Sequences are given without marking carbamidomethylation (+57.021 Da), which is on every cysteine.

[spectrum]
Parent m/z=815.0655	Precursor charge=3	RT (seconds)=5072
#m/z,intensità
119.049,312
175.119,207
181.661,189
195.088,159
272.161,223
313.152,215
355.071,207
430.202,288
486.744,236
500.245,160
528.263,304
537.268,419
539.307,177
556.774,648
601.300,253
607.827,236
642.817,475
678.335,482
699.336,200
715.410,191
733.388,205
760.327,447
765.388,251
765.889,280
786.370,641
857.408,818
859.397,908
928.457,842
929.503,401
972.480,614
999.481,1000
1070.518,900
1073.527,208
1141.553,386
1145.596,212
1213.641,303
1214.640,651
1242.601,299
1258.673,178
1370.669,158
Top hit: HGFTSTEVLTGATAAAAASCGLGHR
Assignment confidence: 99%
Mods: only the fixed ones | Error: +1.5 ppm | Share of listed intensity explained: 69% | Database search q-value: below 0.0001 | Protein match: Conserved protein (Rv0074, O53619) | Position in protein: 335-359 | Order taken from the database: H1-G2, F3-E7, G11-A12, G21-H24
Fragment ions: 175.119 = y1; 195.088 = b2; 272.161 = internal-LTG; 430.202 = b8^2; 486.744 = b9^2; 500.245 = y10^2; 528.263 = b10-H2O^2; 537.268 = b10^2; 539.307 = y5; 556.774 = b11-H2O^2; 601.300 = b12^2; 642.817 = b13-H2O^2; 678.335 = b14-H2O^2; 699.336 = y6; 760.327 = b7; 786.370 = y7; 857.408 = y8; 859.397 = b8; 972.480 = b9; 999.481 = y10; 1070.518 = y11; 1073.527 = b10; 1141.553 = y12; 1242.601 = y13; 1370.669 = y15

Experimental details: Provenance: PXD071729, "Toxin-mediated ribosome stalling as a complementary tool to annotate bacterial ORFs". The sample analysed here came from Mycobacterium tuberculosis H37Rv. The protein sample was treated with trypsin for digestion. Acquisition was done on Orbitrap Eclipse.